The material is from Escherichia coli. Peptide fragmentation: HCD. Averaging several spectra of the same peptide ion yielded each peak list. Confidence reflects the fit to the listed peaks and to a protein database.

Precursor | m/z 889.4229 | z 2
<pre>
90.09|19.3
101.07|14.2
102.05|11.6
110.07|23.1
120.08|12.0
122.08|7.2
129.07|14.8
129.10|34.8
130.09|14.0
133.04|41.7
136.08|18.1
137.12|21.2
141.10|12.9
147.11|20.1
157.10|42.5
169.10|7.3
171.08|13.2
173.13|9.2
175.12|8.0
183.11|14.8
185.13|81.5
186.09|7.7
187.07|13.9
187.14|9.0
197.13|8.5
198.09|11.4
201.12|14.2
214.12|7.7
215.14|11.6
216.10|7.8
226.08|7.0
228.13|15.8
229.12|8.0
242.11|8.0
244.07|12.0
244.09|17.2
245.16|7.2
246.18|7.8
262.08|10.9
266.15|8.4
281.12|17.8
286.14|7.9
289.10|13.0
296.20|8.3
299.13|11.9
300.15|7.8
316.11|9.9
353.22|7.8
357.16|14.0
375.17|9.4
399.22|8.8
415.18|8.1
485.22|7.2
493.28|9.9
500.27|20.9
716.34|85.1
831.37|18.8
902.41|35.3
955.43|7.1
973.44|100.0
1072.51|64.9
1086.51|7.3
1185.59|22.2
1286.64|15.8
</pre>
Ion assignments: 157.10 [b(2)] | 228.13 [b(3)] | 716.34 [y(5)-NH3] | 831.37 [y(15)-NH3^2+] | 129.10 [a(2)] | 102.05 [imm. E] | 133.04 [imm. C(cam)]
Peptide: VGAC(+57.02)TLVAADSETVD(+57.02)R(+57.02)
Certainty: 0.20
Also possible: VGAC(+57.02)TLVAAD(+57.02)SETVDR(+57.02) 0.20; VGAC(+57.02)TLVAADSE(+57.02)TVDR(+57.02) 0.15; DAEFLFTSM(+15.99)QQAFVK 0.05; other 0.40